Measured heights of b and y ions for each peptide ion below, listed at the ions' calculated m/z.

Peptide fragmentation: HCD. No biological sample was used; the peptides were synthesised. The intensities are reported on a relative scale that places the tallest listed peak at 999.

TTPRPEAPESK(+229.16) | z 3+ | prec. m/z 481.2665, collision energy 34
> (203.103;110) <b2>
> (345.205;180) <y4^2>
> (376.276;60) <y1>
> (463.308;240) <y2>
> (571.822;10) <y8^2>
> (592.350;110) <y3>
> (620.348;999) <y9^2>
> (670.872;20) <y10^2>
> (682.352;50) <b6>
> (689.403;50) <y4>
> (753.389;90) <b7>
> (986.536;30) <y7>

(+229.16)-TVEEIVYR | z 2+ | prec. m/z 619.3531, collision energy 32
> (175.119;789) <y1>
> (331.218;180) <b1>
> (338.182;90) <y2>
> (430.286;100) <b2>
> (437.251;50) <y3>
> (550.335;390) <y4>
> (559.329;689) <b3>
> (679.377;290) <y5>
> (688.371;989) <b4>
> (801.456;999) <b5>
> (808.420;180) <y6>
> (900.524;839) <b6>
> (907.488;390) <y7>
> (1063.587;370) <b7>

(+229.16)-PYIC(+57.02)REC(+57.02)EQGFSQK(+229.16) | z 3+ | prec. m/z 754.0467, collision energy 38
> (376.276;999) <y1>
> (460.255;150) <b5^2>
> (490.286;589) <b2>
> (504.334;410) <y2>
> (524.776;60) <b6^2>
> (591.366;869) <y3>
> (603.370;589) <b3>
> (604.791;50) <b7^2>
> (669.313;190) <b8^2>
> (733.342;90) <b9^2>
> (738.435;250) <y4>
> (749.370;120) <y10^2>
> (761.853;180) <b10^2>
> (763.401;230) <b4>
> (795.456;619) <y5>
> (829.385;90) <y11^2>
> (835.387;100) <b11^2>
> (878.903;70) <b12^2>
> (885.927;90) <y12^2>
> (923.515;230) <y6>
> (942.932;70) <b13^2>
> (967.459;100) <y13^2>
> (1212.588;70) <y8>
> (1337.618;70) <b8>
> (1341.631;40) <y9>

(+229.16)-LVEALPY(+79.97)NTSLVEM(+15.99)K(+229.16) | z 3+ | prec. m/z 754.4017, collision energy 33
> (326.681;20) <y3^2>
> (343.254;50) <b1>
> (376.215;30) <y4^2>
> (376.276;130) <y1>
> (432.757;10) <y5^2>
> (442.323;30) <b2>
> (523.311;100) <y2>
> (571.365;90) <b3>
> (642.402;370) <b4>
> (652.354;210) <y3>
> (751.422;150) <y4>
> (753.859;50) <y10^2>
> (755.486;999) <b5>
> (864.506;50) <y5>
> (951.538;40) <y6>
> (1052.586;10) <y7>
> (1095.569;30) <b7>
> (1209.612;10) <b8>

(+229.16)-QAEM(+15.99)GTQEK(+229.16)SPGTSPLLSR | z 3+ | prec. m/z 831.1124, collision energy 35
> (175.119;454) <y1>
> (262.151;148) <y2>
> (358.229;613) <b1>
> (375.235;79) <y3>
> (429.266;363) <b2>
> (488.319;11) <y4>
> (558.308;420) <b3>
> (585.372;284) <y5>
> (672.404;204) <y6>
> (686.411;307) <y11^2>
> (705.344;45) <b4>
> (739.390;102) <b9^2>
> (773.452;91) <y7>
> (782.906;125) <b10^2>
> (814.962;227) <y13^2>
> (830.473;102) <y8>
> (859.943;23) <b12^2>
> (863.413;23) <b6>
> (865.486;102) <y14^2>
> (893.997;216) <y15^2>
> (927.526;999) <y9>
> (953.983;57) <b14^2>
> (967.514;34) <y16^2>
> (1002.509;23) <b15^2>
> (1014.558;488) <y10>
> (1059.051;68) <b16^2>
> (1067.554;45) <y18^2>
> (1115.593;57) <b17^2>
> (1159.109;68) <b18^2>
> (1371.816;79) <y11>
> (1500.858;68) <y12>
> (1628.917;23) <y13>

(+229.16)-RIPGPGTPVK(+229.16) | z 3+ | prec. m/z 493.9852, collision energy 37
> (193.639;130) <b1^2>
> (250.181;40) <b2^2>
> (286.702;569) <y3^2>
> (298.708;20) <b3^2>
> (327.218;190) <b4^2>
> (337.226;40) <y4^2>
> (375.745;100) <b5^2>
> (376.276;729) <y1>
> (386.271;180) <b1>
> (404.256;170) <b6^2>
> (414.263;60) <y6^2>
> (454.779;250) <b7^2>
> (475.344;420) <y2>
> (491.300;60) <y8^2>
> (499.355;70) <b2>
> (503.306;50) <b8^2>
> (547.842;10) <y9^2>
> (552.840;80) <b9^2>
> (572.397;999) <y3>
> (673.445;60) <y4>
> (730.466;80) <y5>
> (807.504;30) <b6>
> (827.519;40) <y6>
> (884.540;10) <y7>
> (908.552;60) <b7>
> (981.593;30) <y8>
> (1104.673;20) <b9>

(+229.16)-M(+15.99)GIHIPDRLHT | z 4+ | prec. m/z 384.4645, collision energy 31
> (120.066;569) <y1>
> (257.124;70) <y2>
> (263.658;120) <y4^2>
> (330.182;370) <y8^3>
> (342.689;699) <b4^2>
> (367.877;240) <y9^3>
> (369.698;629) <y6^2>
> (377.206;190) <b1>
> (386.884;30) <y10^3>
> (389.216;220) <b8^3>
> (426.240;160) <y7^2>
> (426.911;40) <b9^3>
> (434.227;629) <b2>
> (472.597;40) <b10^3>
> (494.770;80) <y8^2>
> (505.271;30) <b7^2>
> (526.310;70) <y4>
> (547.311;539) <b3>
> (579.823;10) <y10^2>
> (583.321;60) <b8^2>
> (639.863;20) <b9^2>
> (641.337;90) <y5>
> (684.370;230) <b4>
> (738.389;999) <y6>
> (797.454;20) <b5>
> (851.473;70) <y7>